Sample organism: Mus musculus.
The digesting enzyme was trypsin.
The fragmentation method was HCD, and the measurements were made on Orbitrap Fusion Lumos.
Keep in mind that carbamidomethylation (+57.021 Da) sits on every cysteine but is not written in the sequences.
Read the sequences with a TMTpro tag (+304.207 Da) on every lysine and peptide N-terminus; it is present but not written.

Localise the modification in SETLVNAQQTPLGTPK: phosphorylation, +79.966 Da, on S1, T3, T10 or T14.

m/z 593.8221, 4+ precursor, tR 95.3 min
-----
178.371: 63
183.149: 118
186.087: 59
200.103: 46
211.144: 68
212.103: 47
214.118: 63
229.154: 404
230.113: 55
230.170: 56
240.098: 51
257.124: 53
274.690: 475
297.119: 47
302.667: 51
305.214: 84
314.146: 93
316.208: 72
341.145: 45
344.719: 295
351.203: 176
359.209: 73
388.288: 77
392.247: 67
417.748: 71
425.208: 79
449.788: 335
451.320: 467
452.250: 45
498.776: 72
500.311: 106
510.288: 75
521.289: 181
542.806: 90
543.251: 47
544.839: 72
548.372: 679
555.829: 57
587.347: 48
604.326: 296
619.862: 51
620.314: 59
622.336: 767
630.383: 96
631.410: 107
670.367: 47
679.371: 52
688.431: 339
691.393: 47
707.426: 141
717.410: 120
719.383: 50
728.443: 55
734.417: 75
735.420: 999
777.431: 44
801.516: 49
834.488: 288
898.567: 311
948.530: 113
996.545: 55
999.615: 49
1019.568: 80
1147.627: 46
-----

Judged by y6++ at 498.776 and y6+ at 996.545, the fit is to T14 and not to T10. The observation of b3+ at 622.336, b4+ at 735.420 and b5+ at 834.488 is consistent with T14 and inconsistent with T3. ion(s): b3+ at 622.336, b4+ at 735.420 and b5+ at 834.488 | fits: T14 | does not fit: S1. Site: T14. Peptide: SETLVNAQQTPLGT[Phospho]PK.

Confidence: very high
Peaks accounted for: 451.320 y1+ | 548.372 y2+ | 274.690 y2++ | 996.545 y6+ | 498.776 y6++ | 392.247 b1+ | 521.289 b2+ | 622.336 b3+ | 735.420 b4+ | 834.488 b5+ | 948.530 b6+ | 1019.568 b7+ | 1147.627 b8+ | 631.410 y3-H3PO4+ | 316.208 y3-H3PO4++ | 688.431 y4-H3PO4+ | 344.719 y4-H3PO4++ | 801.516 y5-H3PO4+ | 898.567 y6-H3PO4+ | 449.788 y6-H3PO4++ | 999.615 y7-H3PO4+ | 500.311 y7-H3PO4++ | 604.326 b3-H2O+ | 717.410 b4-H2O+ | 707.426 a4+ | 183.149 internal PL-CO | 186.087 internal NA | 200.103 internal AQ | 211.144 internal PL | 212.103 internal QT-H2O | 214.118 internal VN | 230.113 internal QT | 257.124 internal QQ | 314.146 internal NAQ | 305.214 tag ion